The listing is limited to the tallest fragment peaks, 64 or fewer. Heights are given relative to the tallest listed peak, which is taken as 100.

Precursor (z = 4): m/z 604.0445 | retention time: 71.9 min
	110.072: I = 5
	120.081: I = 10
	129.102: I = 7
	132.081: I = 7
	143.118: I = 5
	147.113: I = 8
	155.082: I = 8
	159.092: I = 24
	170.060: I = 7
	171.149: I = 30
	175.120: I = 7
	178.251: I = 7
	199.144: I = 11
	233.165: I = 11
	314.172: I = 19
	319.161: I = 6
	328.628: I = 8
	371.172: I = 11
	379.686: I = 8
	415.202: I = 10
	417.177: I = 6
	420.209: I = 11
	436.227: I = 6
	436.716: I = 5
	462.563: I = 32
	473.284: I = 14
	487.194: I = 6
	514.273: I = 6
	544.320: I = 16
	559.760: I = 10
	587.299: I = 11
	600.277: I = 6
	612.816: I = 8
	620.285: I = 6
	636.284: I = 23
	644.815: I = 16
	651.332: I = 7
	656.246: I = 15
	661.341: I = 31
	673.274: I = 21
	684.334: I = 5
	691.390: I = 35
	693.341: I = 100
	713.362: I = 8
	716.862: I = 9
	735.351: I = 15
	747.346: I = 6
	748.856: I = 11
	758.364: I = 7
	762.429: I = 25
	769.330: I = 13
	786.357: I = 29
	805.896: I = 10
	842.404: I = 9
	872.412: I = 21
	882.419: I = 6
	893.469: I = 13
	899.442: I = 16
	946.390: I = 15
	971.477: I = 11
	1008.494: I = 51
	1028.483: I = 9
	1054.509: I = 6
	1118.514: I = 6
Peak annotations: {"147.113": "y1 +K", "319.161": "y3 +GD", "420.209": "y4 +T", "636.284": "y6 +SE", "735.351": "y7 +V", "872.412": "y8 +H", "971.477": "y9 +V", "1118.514": "y10 +M[+15.9949]", "559.760": "y10(2+)", "644.815": "y12(2+) +GI", "693.341": "y13(2+) +P", "462.563": "y13(3+)", "673.274": "b5", "786.357": "b6 +I", "899.442": "b7 +L", "1028.483": "b8 +E", "129.102": "y1-18", "612.816": "y12-64(2+)", "661.341": "y13-64(2+)", "684.334": "y13-18(2+)", "748.856": "y14-18(2+)", "805.896": "y15-17(2+)", "758.364": "a6", "155.082": "PG internal", "415.202": "PGIM[+15.9949] internal", "487.194": "AYHD internal", "514.273": "PGIM[+15.9949]V internal", "651.332": "PGIM[+15.9949]VH internal", "110.072": "imm H", "159.092": "imm W"}
Sequence: WAYHDILEPGIM[+15.9949]VHVSETGDK [firm]
Modified residues: oxidation on M12; Calculated mass: 2412.1420 Da; Intensity explained: 53%; Bond coverage: 13 of 20; Precursor neutral mass: 2412.149 Da; Residues whose order the peaks leave open: W1-D5, G10-I11, S16-E17, G19-D20
Apparently also in the isolation window: VVDMAFAGGLAR (2+, m/z 603.82): y1 175.120, b2 199.144, b3 314.172, y5 473.284, y6 544.320, y7 691.390, y8 762.429, y9 893.469, y10 1008.494

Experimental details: Sample from Moorella thermoacetica ATCC 39073. Sample details: strain: ATCC 39073. The proteins had been digested by trypsin. Fragmentation was carried out by HCD, with Orbitrap Fusion Lumos as the instrument.